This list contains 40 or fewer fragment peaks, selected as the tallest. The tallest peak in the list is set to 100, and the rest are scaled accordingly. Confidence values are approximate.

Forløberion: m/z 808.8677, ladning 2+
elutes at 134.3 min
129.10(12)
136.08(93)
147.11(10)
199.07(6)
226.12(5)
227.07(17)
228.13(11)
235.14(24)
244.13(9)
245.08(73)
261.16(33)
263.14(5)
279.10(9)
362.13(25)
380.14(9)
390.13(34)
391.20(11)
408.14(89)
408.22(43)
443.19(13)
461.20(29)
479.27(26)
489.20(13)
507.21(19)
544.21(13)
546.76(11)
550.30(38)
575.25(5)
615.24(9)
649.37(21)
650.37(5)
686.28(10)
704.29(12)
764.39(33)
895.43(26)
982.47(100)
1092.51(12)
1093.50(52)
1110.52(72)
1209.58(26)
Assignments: 147.11: y1, 261.16: y2, 408.22: y3, 479.27: y4, 550.30: y5, 649.37: y6, 764.39: y7, 895.43: y8, 982.47: y9, 1110.52: y10, 1209.58: y11, 245.08: b2, 408.14: b3, 507.21: b4, 129.10: y1-H2O, 244.13: y2-NH3, 391.20: y3-NH3, 1092.51: y10-H2O, 1093.50: y10-NH3, 546.76: y10-H2O(2+), 227.07: b2-H2O, 390.13: b3-H2O, 489.20: b4-H2O, 704.29: b6-H2O, 380.14: a3, 228.13: internal VQ, 235.14: internal YV-CO, 263.14: internal YV, 279.10: internal DY, 136.08: Imm-Y
Best match: EDYVQSMDVAAFNK, very strong, 99%
Mods: none; Formula: C70H105N17O25S; Theoretical neutral mass: 1615.7188 Da; Mass error: +1.3 ppm; Matched intensity: 89%; Cleavages seen: 12 of 13; Order not fixed by the main ion series: E1-D2

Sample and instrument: Sample: Homo sapiens. Experimental condition: material: peripheral blood mononuclear cell nuclear extract; treatment: none (nuclear proteome); extract: nuclear extract, FASP digest; method: label-free, SAX fractionation; fraction: SAX pH 5. MS2 fragmentation method: HCD.